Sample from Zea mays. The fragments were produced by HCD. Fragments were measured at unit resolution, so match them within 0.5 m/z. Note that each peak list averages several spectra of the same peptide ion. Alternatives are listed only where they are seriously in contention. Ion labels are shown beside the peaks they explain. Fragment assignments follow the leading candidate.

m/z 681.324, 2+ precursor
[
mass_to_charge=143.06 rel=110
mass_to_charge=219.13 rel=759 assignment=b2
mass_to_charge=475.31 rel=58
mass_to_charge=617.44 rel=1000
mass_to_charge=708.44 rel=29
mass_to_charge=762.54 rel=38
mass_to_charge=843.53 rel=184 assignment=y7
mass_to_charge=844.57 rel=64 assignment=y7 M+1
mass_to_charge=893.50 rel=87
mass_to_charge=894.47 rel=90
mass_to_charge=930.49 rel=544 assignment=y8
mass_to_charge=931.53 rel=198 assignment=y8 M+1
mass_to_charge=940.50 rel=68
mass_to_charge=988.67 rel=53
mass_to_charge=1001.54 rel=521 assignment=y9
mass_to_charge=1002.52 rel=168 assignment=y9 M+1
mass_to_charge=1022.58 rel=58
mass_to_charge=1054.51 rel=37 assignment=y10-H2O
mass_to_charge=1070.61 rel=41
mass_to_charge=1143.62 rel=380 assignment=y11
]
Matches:
1. AFAAASMTTAYEK: 90%
Calculated mass: 1360.6333 Da; Matched intensity: 64%; Order taken from the database: A1-F2, M7-K13